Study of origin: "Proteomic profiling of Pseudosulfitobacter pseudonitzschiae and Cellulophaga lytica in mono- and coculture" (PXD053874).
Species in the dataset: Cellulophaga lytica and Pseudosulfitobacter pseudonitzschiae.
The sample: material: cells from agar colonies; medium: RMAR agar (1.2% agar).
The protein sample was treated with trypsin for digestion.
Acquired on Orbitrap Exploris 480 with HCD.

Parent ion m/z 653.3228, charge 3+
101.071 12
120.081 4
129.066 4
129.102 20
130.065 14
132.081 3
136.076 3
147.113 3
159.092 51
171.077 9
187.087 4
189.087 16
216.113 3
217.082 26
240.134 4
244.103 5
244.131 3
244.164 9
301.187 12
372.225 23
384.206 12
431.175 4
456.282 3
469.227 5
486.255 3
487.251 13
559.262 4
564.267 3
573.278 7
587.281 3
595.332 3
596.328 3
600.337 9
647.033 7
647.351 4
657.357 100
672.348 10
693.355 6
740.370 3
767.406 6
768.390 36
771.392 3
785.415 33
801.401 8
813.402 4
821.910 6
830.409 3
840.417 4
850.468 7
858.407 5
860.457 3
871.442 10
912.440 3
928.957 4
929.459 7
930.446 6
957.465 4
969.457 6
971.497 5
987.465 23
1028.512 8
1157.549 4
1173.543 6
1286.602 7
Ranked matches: {"TDVDKIEEGWQGLDAGPK": "99%"}
Monoisotopic mass: 1956.9429 Da; Precursor mass error: +1.9 ppm; Matched intensity: 81%; Bond coverage: 16 of 17; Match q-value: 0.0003; Protein's organism: Cellulophaga lytica; Peptide ends: one end was not made by the enzyme; Stretches of unproven order: K5-I6
Peak assignments: {"y1+": 147.113, "y2+": 244.164, "y3+": 301.187, "y4+": 372.225, "y5+": 487.251, "y5++": 244.131, "y6+": 600.337, "y7+": 657.357, "y8+": 785.415, "y9+": 971.497, "y9++": 486.255, "y10+": 1028.512, "y11+": 1157.549, "y12+": 1286.602, "y15++": 821.910, "y16++": 871.442, "y17++": 928.957, "b2+": 217.082, "b4+": 431.175, "b6+": 672.348, "b7+": 801.401, "b8+": 930.446, "b9+": 987.465, "b10+": 1173.543, "b10++": 587.281, "y1-H2O+": 129.102, "y8-H2O+": 767.406, "y8-NH3+": 768.390, "y8-H2O++": 384.206, "y15-NH3++": 813.402, "b8-H2O+": 912.440, "b9-H2O+": 969.457, "a2+": 189.087, "internal AG": 129.066, "internal VDKI": 456.282, "Imm-Q": 101.071, "Imm-W": 159.092, "y17++ iso1": 929.459}